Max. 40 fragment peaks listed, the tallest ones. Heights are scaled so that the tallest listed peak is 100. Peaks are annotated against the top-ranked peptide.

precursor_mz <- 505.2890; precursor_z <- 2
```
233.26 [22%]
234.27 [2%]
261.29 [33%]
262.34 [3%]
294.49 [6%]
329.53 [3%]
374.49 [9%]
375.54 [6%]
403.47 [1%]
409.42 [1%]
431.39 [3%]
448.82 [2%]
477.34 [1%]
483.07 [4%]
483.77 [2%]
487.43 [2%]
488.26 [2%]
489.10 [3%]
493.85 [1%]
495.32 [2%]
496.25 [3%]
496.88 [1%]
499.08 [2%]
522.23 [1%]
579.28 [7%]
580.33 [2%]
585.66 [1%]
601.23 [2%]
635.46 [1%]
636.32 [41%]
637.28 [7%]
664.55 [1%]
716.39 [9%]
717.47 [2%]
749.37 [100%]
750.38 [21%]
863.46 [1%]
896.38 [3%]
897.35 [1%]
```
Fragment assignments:
579.28  y5
636.32  y6 +G
749.37  y7 +I
896.38  y8 +F
261.29  b2 +LF
374.49  b3 +I
431.39  b4 +G
716.39  b7 +GLD
233.26  a2
496.25  precursor-H2O^2
580.33  y5 isotope
637.28  y6 isotope
717.47  b7 isotope
750.38  y7 isotope
897.35  y8 isotope
Possible identities:
  LFIGGLDFK (0.99)
PTMs: none; Chemical formula: C50H76N10O12; Error: -1.0 ppm; Share of listed intensity explained: 84%; Bond coverage: 5 of 8; Species: Bemisia tabaci; Measured neutral mass: 1008.563 Da; Residues the ladder does not order: G5-D7, F8-K9

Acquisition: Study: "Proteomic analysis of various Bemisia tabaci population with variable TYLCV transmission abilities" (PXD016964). Source organism: Bemisia tabaci. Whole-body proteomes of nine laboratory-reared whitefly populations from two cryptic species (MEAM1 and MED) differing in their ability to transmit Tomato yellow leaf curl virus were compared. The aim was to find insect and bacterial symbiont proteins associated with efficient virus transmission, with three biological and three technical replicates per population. Adults ground in liquid nitrogen, TCA-acetone precipitation, urea solubilisation, DTT reduction, MMTS blocking, trypsin digestion, SPE desalting; nanoLC C18 on LTQ Orbitrap Velos, top-10 DDA, triplicate injections with blanks. Conditions of this sample: material: whole adult insects; medium: cotton seedlings. Digested with trypsin. Acquisition was done on LTQ Orbitrap Velos. Fragments were measured at unit resolution, so match them within 0.5 m/z.